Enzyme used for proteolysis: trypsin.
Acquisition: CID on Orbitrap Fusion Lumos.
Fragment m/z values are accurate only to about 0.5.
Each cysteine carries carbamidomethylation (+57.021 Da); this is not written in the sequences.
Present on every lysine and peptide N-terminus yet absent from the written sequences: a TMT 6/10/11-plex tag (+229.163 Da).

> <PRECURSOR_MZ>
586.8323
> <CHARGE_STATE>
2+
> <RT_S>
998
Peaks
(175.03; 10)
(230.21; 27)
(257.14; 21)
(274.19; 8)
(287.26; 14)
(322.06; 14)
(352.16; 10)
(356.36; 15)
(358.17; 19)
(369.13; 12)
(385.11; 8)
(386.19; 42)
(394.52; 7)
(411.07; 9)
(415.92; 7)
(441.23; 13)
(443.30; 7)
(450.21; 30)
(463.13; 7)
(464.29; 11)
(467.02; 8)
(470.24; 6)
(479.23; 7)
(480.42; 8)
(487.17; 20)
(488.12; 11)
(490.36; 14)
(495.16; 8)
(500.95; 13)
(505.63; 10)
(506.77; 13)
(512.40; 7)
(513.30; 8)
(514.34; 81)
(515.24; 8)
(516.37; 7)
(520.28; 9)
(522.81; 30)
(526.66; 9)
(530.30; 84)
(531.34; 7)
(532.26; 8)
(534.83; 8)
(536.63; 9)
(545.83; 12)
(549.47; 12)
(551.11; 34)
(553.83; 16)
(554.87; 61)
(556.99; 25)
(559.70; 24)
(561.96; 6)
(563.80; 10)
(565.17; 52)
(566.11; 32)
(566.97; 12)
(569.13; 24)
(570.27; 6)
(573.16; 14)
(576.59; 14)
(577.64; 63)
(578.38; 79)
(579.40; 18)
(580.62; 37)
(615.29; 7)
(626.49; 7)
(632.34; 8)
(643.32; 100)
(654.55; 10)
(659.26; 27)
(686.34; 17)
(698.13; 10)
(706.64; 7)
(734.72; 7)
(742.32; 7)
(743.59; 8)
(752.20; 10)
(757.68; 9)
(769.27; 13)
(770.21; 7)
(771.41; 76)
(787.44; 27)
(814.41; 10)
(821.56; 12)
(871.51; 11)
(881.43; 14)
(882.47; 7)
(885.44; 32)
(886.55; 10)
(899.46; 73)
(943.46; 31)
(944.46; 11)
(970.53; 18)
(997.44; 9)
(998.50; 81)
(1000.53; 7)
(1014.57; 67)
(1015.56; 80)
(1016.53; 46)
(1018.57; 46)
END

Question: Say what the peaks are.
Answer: 175.03 -> y1 +R, 274.19 -> y2 +V, 530.30 -> y4 +QQ, 659.26 -> y5 +E, 787.44 -> y6 +Q, 287.26 -> b1 +G, 386.19 -> b2 +V, 514.34 -> b3 +Q, 643.32 -> b4 +E, 771.41 -> b5 +Q, 899.46 -> b6 +Q, 998.50 -> b7 +V, 257.14 -> y2-17, 513.30 -> y4-17, 881.43 -> b6-18, 358.17 -> a2, 615.29 -> a4, 871.51 -> a6, 970.53 -> a7, 577.64 -> precursor-18^2+, 515.24 -> b3 isotope, 531.34 -> y4 isotope

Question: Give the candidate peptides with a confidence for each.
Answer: GVQEQQVR [very high, 99%]

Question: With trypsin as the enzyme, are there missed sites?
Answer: No, none.